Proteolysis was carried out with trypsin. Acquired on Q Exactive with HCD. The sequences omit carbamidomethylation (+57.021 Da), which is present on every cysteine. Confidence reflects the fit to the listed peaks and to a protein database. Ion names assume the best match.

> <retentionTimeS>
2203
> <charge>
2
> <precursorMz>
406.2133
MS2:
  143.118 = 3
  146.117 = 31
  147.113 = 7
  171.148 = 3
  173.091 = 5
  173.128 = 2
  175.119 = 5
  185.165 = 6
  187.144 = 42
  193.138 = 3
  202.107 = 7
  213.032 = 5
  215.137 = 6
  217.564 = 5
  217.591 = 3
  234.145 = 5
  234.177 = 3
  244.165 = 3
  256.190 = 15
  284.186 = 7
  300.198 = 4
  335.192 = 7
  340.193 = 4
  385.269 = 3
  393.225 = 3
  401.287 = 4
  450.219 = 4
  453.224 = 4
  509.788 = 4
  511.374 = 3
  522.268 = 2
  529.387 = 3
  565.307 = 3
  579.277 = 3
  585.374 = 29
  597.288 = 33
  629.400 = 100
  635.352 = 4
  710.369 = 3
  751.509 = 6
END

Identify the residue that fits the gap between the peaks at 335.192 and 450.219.
Observed difference: 115.027. Matching residue: aspartate (D). Residue mass: 115.027.

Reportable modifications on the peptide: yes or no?
The answer is no.

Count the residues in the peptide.
7 residues long.

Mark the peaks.
  147.113 y1
  234.145 y2
  335.192 y3
  450.219 y4
  597.288 y5
  710.369 y6
  215.137 b2
  579.277 y5-H2O
  187.144 a2

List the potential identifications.
1) TLFDTSK | 0.99

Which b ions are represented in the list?
b2.

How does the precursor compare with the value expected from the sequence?
A theoretical m/z of 406.2134 puts the error at -0.4 ppm.

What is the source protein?
Structural maintenance of chromosomes flexible hinge domain-containing protein 1 (SMCHD1, A0AAA9RTW0), residues 1638 to 1644.

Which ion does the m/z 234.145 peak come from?
The peak at m/z 234.145 is y2: the last 2 residues (SK), charge 1+.